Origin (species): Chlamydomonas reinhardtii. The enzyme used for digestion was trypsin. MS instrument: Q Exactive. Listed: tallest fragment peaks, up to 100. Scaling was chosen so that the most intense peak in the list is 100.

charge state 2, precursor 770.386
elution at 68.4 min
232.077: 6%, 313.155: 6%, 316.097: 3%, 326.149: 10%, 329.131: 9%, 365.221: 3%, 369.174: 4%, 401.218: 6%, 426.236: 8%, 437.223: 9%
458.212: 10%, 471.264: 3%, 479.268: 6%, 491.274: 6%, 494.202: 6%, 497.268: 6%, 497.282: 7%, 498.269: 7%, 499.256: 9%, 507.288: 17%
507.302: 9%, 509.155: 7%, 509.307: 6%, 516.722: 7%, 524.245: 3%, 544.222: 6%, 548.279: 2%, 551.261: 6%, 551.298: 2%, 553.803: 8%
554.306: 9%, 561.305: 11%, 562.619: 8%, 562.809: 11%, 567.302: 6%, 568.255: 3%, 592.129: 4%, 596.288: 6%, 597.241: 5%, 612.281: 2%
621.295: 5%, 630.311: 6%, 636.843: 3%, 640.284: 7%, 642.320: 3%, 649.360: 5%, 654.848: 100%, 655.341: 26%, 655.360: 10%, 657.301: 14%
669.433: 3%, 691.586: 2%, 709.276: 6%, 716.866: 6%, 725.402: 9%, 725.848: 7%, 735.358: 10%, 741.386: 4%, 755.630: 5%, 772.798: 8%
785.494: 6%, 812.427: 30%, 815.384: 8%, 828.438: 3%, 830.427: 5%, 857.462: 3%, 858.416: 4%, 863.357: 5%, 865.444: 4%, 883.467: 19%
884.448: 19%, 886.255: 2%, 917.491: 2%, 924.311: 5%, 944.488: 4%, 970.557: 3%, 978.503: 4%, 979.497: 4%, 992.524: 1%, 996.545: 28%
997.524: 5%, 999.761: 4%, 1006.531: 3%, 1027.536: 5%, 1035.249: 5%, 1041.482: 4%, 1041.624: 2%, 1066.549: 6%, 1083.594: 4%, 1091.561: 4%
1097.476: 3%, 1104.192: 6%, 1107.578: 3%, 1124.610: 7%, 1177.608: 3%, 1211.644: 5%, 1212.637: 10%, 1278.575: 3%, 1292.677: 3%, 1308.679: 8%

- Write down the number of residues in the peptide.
  The peptide is 15 residues long.

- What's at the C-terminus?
  Lysine (K)

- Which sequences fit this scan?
  AC[+57.0215]PSQLASAFAAFAK
Confidence: confident, 99%
Competing matches: none found

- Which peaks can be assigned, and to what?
  - y3+, 365.221
- y5+, 507.288
- y7+, 725.402
- y8+, 812.427
- y9+, 883.467
- y10+, 996.545
- y11+, 1124.610
- y11++, 562.809
- y12+, 1211.644
- y13+, 1308.679
- y13++, 654.848
- b2+, 232.077
- b3+, 329.131
- b5+, 544.222
- b6+, 657.301
- b8+, 815.384
- y9-H2O+, 865.444
- y11-NH3+, 1107.578
- y11-H2O++, 553.803
- y11-NH3++, 554.306
- y14-H2O++, 725.848
- b6-NH3+, 640.284
- internal PSQL, 426.236

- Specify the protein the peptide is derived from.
  Uncharacterized protein (CHLRE_07g338050v5, A8JCE9), residues 217 to 231.

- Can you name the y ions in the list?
  y3, y5, y7, y8, y9, y10, y11, y12 and y13.

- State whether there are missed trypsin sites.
  None were missed.

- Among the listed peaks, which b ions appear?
  b2, b3, b5, b6 and b8.